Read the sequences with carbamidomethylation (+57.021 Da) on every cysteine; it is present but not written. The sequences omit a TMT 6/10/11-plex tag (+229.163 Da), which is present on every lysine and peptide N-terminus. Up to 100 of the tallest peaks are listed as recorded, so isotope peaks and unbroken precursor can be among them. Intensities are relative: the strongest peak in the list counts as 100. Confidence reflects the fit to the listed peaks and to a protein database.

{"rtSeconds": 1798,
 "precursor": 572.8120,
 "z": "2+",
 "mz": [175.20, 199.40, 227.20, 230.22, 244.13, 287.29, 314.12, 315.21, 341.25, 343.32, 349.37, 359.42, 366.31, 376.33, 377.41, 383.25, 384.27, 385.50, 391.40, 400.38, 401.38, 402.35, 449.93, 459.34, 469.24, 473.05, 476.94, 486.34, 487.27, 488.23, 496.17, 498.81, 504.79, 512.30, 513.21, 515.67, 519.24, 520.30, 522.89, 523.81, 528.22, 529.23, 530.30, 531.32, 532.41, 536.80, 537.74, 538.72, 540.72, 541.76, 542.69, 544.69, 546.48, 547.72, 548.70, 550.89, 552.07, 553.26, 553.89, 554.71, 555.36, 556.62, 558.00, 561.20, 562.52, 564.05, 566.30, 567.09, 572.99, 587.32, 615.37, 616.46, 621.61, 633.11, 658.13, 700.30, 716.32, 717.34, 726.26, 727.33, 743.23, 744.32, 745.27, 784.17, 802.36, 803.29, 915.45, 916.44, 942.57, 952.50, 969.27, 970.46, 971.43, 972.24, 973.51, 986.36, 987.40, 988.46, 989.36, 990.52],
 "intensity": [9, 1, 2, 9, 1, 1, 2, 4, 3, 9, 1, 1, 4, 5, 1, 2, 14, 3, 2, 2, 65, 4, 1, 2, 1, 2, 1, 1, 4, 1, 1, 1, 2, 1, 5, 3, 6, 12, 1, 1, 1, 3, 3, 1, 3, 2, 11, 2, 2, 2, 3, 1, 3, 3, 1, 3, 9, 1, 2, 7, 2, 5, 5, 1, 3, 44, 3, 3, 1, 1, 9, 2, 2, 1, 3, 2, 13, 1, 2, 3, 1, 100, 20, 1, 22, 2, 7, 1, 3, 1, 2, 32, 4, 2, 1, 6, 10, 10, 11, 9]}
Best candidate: LGSQEPER, high
Modifications: only the fixed ones
Monoisotopic mass: 1143.6087 Da
Precursor mass error: +0.7 ppm
Bonds covered: 6 of 7
Species: Mus musculus
Peak annotations:
ion	m/z
y1	175.20
y3	401.38
y7	802.36
b1	343.32
b2	400.38
b3	487.27
b4	615.37
b5	744.32
b7	970.46
y3-NH3	384.27
y4-NH3	513.21
b5-H2O	726.26
a1	315.21
a5	716.32
precursor-H2O++	564.05
y3 13C	402.35
b3 13C	488.23
b4 13C	616.46
y7 13C	803.29
b7 13C	971.43

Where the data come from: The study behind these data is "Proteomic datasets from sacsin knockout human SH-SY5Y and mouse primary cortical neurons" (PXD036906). Species of origin: Mus musculus. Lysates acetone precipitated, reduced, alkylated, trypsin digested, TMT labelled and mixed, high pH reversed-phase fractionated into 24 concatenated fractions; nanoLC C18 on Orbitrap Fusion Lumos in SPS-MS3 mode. Proteolytic enzyme: trypsin. Frag. method: CID. Fragments were measured at unit resolution, so match them within 0.5 m/z.